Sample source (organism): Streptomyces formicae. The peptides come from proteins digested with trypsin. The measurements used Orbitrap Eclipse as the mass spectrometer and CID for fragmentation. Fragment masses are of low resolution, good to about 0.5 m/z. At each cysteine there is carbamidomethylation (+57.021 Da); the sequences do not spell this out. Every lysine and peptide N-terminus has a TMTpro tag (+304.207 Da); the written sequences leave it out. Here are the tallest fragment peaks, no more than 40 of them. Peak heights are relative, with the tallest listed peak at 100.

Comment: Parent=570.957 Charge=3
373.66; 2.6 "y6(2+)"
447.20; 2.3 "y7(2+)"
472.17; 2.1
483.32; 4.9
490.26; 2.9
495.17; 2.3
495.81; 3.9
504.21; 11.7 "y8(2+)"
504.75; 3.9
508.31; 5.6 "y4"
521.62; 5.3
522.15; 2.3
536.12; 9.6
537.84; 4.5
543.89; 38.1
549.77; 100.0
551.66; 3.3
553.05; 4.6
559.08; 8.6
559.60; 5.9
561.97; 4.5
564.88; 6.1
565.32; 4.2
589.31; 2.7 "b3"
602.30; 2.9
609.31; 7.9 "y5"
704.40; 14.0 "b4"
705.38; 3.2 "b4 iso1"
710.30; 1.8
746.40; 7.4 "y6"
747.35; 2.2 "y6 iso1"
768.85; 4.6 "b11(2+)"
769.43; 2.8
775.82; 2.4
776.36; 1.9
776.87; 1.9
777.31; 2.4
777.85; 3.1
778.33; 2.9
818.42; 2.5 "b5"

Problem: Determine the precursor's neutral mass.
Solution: 1709.849 Da, which is the difference m/z − 1.00728 multiplied by 3.

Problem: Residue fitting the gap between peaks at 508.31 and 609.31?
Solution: The gap is 101.00, which matches threonine (T), residue mass 101.05.

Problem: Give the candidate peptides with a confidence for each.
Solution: ANVDNM[Oxidation]HTSFVR
How sure: 99%
Other contenders: none close

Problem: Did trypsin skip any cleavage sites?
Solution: No missed sites.

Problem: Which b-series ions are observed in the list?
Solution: b3, b4, b5 and b11.